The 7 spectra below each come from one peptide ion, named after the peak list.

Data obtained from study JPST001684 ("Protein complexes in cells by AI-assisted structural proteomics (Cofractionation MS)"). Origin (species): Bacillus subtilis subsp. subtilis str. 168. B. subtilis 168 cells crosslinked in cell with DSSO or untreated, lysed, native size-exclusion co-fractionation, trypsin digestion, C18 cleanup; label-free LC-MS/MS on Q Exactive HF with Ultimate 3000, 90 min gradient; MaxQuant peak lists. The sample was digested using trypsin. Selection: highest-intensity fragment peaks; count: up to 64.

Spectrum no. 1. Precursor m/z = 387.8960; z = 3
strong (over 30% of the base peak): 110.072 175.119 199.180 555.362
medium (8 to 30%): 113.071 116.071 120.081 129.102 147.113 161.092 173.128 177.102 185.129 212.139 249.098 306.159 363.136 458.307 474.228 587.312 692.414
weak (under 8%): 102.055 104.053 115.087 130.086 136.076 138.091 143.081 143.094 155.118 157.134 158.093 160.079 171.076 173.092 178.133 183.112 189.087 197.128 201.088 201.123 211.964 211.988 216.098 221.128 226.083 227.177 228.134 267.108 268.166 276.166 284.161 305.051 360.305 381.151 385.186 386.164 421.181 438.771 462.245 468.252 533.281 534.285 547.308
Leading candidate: LINEHPGLLR
Assignment confidence: 0.98
Precursor mass error: -0.4 ppm; Measured neutral mass: 1160.666 Da
Labelled peaks:
ion	m/z
y1	175.119
y4	458.307
y5	555.362
y6	692.414
y8(2+)	468.252
b2	227.177
y1-17	158.093
a2	199.180
int(IN)	228.134
int(EH-18)	249.098
int(EH)	267.108
int(PGL)	268.166
int(NEH)	381.151
int(EHPG)	421.181
imm(E)	102.055
imm(H)	110.072

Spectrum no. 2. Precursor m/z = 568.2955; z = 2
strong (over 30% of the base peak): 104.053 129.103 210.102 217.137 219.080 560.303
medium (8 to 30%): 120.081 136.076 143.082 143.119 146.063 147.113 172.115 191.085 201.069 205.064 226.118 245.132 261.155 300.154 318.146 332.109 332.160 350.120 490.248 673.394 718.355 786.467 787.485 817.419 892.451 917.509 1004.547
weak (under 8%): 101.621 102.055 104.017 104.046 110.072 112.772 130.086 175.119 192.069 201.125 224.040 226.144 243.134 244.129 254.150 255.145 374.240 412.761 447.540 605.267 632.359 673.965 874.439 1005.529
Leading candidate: MSMLIGELNK
Assignment confidence: 0.99
Precursor mass error: -1.1 ppm; Measured neutral mass: 1134.576 Da
Labelled peaks:
ion	m/z
y1	147.113
y2	261.155
y3	374.240
y5	560.303
y6	673.394
y7	786.467
y8	917.509
y9	1004.547
b2	219.080
b3	350.120
y1-18	129.103
y1-17	130.086
y2-17	244.129
b2-18	201.069
b3-18	332.109
a2	191.085
int(ML-28)	217.137
int(EL)	243.134
int(ML)	245.132
int(IGE)	300.154
imm(E)	102.055
imm(M)	104.053

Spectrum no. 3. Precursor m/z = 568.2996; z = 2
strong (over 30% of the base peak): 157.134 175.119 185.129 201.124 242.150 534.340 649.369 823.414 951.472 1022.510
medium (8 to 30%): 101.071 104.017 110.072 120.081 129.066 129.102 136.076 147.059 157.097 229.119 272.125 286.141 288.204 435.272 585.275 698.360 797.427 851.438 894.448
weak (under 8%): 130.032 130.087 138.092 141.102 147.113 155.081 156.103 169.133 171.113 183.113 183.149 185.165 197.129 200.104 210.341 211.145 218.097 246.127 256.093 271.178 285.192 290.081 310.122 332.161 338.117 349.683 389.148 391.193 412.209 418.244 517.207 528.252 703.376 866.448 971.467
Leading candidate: IAGAC[+71.0371]DVFIR
Assignment confidence: 0.90
Measured neutral mass: 1134.585 Da
Labelled peaks:
ion	m/z
y1	175.119
y2	288.204
y3	435.272
y4	534.340
y5	649.369
y6	823.414
y6(2+)	412.209
y7	894.448
y8	951.472
y9	1022.510
b2	185.129
b3	242.150
y2-17	271.178
y3-17	418.244
a2	157.134
int(AG-28)	101.071
int(AG)	129.066
int(AGA)	200.104
int(C[+71.0371]D)	290.081
int(C[+71.0371]DV)	389.148
imm(F)	120.081

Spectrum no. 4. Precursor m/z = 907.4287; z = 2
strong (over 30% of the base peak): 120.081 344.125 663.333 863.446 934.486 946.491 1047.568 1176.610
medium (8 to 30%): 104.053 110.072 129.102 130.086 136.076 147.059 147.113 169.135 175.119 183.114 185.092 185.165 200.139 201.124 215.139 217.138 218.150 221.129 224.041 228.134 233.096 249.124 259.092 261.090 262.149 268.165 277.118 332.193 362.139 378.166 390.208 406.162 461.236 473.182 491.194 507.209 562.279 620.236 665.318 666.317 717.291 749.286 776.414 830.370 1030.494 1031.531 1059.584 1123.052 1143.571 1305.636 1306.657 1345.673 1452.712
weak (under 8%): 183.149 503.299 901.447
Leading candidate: EMTFEEIASITTENAK
Assignment confidence: 0.99
Precursor mass error: -1.3 ppm; Measured neutral mass: 1812.843 Da
Labelled peaks:
ion	m/z
y1	147.113
y2	218.150
y3	332.193
y4	461.236
y5	562.279
y6	663.333
y7	776.414
y8	863.446
y9	934.486
y10	1047.568
y11	1176.610
y13	1452.712
b2	261.090
b3	362.139
y1-18	129.102
y1-17	130.086
y2-18	200.139
y2-17	201.124
b3-18	344.125
b4-18	491.194
b5-18	620.236
b6-18	749.286
a2	233.096
int(IT)	215.139
int(TF-28)	221.129
int(TF)	249.124
int(EE)	259.092
int(FE)	277.118
int(TFE)	378.166
int(FEE)	406.162
int(TFEE)	507.209
imm(M)	104.053
imm(F)	120.081

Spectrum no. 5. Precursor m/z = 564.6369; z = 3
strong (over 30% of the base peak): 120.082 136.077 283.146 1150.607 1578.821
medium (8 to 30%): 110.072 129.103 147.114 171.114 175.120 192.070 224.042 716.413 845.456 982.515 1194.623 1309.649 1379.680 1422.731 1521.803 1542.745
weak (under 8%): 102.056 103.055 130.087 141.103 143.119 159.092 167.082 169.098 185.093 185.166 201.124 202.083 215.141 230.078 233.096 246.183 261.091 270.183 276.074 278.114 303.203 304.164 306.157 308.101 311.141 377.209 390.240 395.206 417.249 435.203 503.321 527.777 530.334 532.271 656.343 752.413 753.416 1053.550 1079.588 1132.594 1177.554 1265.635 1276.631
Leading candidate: LGVIDDRADSFISGVK
Assignment confidence: 0.99
Precursor mass error: -0.1 ppm; Measured neutral mass: 1690.889 Da
Labelled peaks:
ion	m/z
y1	147.114
y2	246.183
y3	303.203
y4	390.240
y5	503.321
y10	1079.588
y11	1194.623
y12	1309.649
y13	1422.731
y14	1521.803
y15	1578.821
b2	171.114
b3	270.183
y1-18	129.103
y1-17	130.087
a2	143.119
imm(F)	120.082

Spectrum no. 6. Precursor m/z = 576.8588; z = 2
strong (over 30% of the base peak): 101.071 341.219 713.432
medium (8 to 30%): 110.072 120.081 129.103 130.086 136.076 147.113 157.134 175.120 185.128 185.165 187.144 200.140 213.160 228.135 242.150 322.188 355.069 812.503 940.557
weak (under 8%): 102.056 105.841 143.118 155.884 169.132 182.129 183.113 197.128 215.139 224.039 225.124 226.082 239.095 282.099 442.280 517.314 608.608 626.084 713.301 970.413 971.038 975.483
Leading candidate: VLQVPVTAGIR
Assignment confidence: 0.99
Precursor mass error: +0.4 ppm; Measured neutral mass: 1151.703 Da
Labelled peaks:
ion	m/z
y1	175.120
y5	517.314
y7	713.432
y8	812.503
y9	940.557
b2	213.160
b3	341.219
a2	185.165
int(VP-28)	169.132
int(VP)	197.128
int(QV-28)	200.140
int(QV)	228.135
int(LQ)	242.150
imm(Q)	101.071

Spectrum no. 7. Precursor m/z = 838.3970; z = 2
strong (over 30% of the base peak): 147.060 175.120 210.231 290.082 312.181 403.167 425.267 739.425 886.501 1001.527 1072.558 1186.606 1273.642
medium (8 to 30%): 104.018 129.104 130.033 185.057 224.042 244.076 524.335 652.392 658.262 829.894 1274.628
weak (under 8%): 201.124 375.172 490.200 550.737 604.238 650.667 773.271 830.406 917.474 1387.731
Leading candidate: C[+71.0371]DLSNADFSGAVIHR
Assignment confidence: 0.90
Measured neutral mass: 1674.779 Da
Labelled peaks:
ion	m/z
y1	175.120
y2	312.181
y3	425.267
y4	524.335
y6	652.392
y7	739.425
y8	886.501
y9	1001.527
y10	1072.558
y11	1186.606
y12	1273.642
b2	290.082
b3	403.167
b4	490.200
b5	604.238
b6-17	658.262
b7-17	773.271
a1	147.060
a3	375.172
prec-17(2+)	829.894
int(LS)	201.124